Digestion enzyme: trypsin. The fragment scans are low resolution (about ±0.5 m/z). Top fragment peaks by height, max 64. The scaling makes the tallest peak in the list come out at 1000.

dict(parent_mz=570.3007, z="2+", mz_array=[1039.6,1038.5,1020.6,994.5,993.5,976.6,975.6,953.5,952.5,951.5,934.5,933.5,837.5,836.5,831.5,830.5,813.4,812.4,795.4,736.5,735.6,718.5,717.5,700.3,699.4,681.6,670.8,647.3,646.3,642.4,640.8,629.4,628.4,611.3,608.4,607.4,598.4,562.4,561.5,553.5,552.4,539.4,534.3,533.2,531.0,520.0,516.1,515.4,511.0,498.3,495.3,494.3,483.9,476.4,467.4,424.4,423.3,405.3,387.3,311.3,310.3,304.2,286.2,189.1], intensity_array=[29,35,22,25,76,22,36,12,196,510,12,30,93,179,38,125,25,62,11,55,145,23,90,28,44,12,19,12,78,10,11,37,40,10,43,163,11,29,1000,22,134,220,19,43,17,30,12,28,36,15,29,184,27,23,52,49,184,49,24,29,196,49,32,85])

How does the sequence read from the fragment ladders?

The neutral mass is 1138.587 Da for the 2+ precursor at m/z 570.3007.

y ladder (C-terminus first), start = water + proton (19.018):
y2 310.3: +291.3 = a gap that could be K/Q + Y
y3 423.3: +113.0 = L/I
y4 494.3: +71.0 = A
y5 607.4: +113.1 = L/I
y6 735.6: +128.2 = K/Q
y7 836.5: +100.9 = T
y8 951.5: +115.0 = D
y9 1038.5: +87.0 = S
Mass difference, last y ion to MH+: 101.1 = T

b series, N-terminal residue first, counted from a proton (1.007):
b2 189.1: +188.1 = a gap that could be G + M, or S + T
b(n) 533.2: +344.1 = an unread stretch
b(n) 646.3: +113.1 = L/I
b(n) 717.5: +71.2 = A
b(n) 830.5: +113.0 = L/I
b(n) 993.5: +163.0 = Y
Remaining mass between the last b ion and MH+ - H2O: 128.1 = K/Q

Matched to TSDTQLALYK, 1138.587 Da calc. The mass differences alone cannot distinguish L from I or K from Q.

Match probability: 0.99
Fragment annotation: 189.1 (b2+) | 286.2 (b3-H2O+) | 310.3 (y2+) | 387.3 (b4-H2O+) | 423.3 (y3+) | 424.4 (y3+ 13C) | 494.3 (y4+) | 495.3 (y4+ 13C) | 515.4 (b5-H2O+) | 520.0 (y9++) | 533.2 (b5+) | 534.3 (b5+ 13C) | 561.5 (prec-H2O++) | 607.4 (y5+) | 608.4 (y5+ 13C) | 628.4 (b6-H2O+) | 646.3 (b6+) | 647.3 (b6+ 13C) | 699.4 (b7-H2O+) | 717.5 (b7+) | 735.6 (y6+) | 736.5 (y6+ 13C) | 812.4 (b8-H2O+) | 830.5 (b8+) | 831.5 (b8+ 13C) | 836.5 (y7+) | 837.5 (y7+ 13C) | 933.5 (y8-H2O+) | 951.5 (y8+) | 952.5 (y8+ 13C) | 975.6 (b9-H2O+) | 993.5 (b9+) | 994.5 (b9+ 13C) | 1020.6 (y9-H2O+) | 1038.5 (y9+) | 1039.6 (y9+ 13C)